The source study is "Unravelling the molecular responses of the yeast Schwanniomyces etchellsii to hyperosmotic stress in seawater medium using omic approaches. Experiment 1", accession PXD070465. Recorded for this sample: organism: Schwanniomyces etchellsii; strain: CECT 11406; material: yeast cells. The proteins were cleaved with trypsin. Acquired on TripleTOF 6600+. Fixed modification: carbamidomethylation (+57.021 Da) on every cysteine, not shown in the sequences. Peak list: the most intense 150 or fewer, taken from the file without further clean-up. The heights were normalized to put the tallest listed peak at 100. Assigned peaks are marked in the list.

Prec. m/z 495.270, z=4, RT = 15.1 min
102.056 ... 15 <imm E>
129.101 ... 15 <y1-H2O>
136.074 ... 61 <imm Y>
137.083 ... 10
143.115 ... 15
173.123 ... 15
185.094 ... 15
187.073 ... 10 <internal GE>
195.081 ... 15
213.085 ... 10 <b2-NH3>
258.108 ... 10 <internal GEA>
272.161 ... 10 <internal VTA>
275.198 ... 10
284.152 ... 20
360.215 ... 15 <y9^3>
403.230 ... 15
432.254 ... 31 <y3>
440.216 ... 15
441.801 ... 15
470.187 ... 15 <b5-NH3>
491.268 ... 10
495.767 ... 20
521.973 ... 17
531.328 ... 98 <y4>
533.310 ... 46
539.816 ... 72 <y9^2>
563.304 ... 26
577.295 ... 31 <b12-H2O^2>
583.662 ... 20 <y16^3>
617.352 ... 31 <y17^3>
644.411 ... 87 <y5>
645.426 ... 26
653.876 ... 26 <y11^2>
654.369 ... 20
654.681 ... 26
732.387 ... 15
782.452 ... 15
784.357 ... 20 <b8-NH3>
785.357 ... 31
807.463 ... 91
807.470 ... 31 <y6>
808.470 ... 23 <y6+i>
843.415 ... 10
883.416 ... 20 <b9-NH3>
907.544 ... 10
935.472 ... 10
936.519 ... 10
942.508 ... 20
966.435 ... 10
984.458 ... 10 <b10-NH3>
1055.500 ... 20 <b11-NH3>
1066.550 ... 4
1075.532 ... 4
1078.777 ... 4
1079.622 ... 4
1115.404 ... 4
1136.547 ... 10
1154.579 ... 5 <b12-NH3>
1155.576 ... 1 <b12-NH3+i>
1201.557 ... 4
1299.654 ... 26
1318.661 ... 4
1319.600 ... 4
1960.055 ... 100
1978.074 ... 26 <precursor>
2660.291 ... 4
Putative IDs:
1. QTGEAGKEVTAVYIVERK (prob. 0.90)
Elemental formula: C86H144N24O29; Matched intensity: 49%; Bond coverage: 8 of 17; Observed mass: 1977.051 Da